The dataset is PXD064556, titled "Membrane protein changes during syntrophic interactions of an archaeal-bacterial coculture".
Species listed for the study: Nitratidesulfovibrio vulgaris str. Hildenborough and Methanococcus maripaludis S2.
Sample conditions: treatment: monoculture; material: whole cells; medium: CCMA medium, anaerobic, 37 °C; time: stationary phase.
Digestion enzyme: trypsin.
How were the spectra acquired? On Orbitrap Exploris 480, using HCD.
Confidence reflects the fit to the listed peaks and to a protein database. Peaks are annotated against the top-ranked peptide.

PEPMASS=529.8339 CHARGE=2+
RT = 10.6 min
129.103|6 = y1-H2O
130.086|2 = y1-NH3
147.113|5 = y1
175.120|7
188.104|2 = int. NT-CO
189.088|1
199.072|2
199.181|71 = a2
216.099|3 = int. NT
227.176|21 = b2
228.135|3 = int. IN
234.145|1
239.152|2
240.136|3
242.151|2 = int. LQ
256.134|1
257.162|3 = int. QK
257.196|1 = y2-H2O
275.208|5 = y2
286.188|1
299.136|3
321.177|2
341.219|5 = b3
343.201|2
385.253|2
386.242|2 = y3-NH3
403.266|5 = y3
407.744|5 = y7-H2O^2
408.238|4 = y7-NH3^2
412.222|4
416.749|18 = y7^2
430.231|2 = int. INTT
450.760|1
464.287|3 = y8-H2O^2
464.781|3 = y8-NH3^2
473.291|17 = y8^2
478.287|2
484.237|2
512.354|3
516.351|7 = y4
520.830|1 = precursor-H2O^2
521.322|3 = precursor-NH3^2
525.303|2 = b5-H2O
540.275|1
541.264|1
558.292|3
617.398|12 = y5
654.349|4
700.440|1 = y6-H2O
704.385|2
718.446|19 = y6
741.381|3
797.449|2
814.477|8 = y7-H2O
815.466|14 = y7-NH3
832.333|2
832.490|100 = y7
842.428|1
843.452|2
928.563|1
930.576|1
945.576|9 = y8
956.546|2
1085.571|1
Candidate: LINTTLQKK - tentative; IINTTLQKK - tentative
I/L variants: identical fragment masses.
Observed mass: 1057.653 Da
Looks chimeric with: ESTSGIYSSK (2+, m/z 529.76): y2 234.145, y3 321.177, y4 484.237, y6 654.349, y7 741.381, y8 842.428